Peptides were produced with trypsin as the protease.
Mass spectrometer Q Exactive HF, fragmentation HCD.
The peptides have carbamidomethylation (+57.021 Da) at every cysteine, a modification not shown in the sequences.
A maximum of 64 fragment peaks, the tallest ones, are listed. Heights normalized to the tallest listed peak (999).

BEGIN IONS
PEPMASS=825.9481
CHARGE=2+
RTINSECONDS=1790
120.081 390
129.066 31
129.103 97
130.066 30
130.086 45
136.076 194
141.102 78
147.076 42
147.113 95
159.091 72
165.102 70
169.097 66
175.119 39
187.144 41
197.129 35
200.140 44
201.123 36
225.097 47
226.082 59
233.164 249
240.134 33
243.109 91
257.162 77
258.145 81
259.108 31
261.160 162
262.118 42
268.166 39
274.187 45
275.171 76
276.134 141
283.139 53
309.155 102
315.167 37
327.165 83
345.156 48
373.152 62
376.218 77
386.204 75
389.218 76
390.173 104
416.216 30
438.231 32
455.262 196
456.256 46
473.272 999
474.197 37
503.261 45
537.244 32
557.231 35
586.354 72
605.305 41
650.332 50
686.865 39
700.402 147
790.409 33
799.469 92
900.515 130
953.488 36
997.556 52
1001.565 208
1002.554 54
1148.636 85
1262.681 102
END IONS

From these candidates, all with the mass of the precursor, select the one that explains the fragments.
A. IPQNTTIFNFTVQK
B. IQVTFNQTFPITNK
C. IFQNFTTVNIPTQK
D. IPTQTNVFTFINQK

Choose C, IFQNFTTVNIPTQK.

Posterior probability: 0.99
Labelled peaks: 147.113 [y1] | 275.171 [y2] | 376.218 [y3] | 473.272 [y4] | 586.354 [y5] | 700.402 [y6] | 799.469 [y7] | 900.515 [y8] | 1001.565 [y9] | 1148.636 [y10] | 1262.681 [y11] | 261.160 [b2] | 389.218 [b3] | 503.261 [b4] | 650.332 [b5] | 129.103 [y1-H2O] | 130.086 [y1-NH3] | 257.162 [y2-H2O] | 258.145 [y2-NH3] | 455.262 [y4-H2O] | 686.865 [y12-H2O^2+] | 233.164 [a2] | 201.123 [internal TV] | 243.109 [internal QN] | 262.118 [internal NF] | 276.134 [internal FQ] | 309.155 [internal PTQ-H2O] | 315.167 [internal TVN] | 327.165 [internal PTQ] | 416.216 [internal TTVN] | 537.244 [internal FQNF] | 120.081 [Imm-F]